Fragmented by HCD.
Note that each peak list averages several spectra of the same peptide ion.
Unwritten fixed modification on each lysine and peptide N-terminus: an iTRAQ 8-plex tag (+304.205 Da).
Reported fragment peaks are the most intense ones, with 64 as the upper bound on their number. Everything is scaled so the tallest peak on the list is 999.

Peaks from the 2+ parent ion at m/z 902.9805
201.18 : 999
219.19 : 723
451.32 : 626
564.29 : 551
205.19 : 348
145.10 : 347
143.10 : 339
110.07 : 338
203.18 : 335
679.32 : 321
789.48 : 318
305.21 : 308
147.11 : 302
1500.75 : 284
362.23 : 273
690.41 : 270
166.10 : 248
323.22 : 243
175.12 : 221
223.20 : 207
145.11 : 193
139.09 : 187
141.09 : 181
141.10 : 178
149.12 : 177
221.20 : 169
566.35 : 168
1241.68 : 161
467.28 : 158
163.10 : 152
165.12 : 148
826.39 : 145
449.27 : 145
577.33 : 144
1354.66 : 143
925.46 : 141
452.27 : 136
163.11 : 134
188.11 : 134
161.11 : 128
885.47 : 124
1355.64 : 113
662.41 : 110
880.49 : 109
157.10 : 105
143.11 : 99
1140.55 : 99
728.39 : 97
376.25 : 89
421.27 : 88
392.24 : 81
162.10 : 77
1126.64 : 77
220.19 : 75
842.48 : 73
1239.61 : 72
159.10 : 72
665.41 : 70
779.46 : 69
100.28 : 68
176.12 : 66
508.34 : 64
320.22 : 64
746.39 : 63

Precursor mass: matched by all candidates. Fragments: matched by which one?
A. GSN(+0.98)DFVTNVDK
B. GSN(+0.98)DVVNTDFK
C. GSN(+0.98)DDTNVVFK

GSN(+0.98)DFVTNVDK, candidate A. Matches among the b and y ions: 16 for A, 8 for B and 8 for C.

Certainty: 0.99
Matched peaks: y(1) (451.32) | b(3) (564.29) | b(4) (679.32) | intact tag (305.21) | b(1) (362.23) | y(2) (566.35) | y(8) (1241.68) | b(5) (826.39) | b(2) (449.27) | b(10) (1354.66) | b(6) (925.46) | y(5) (880.49) | b(8) (1140.55) | a(2) (421.27) | y(7) (1126.64) | b(9) (1239.61) | y(3) (665.41) | y(4) (779.46)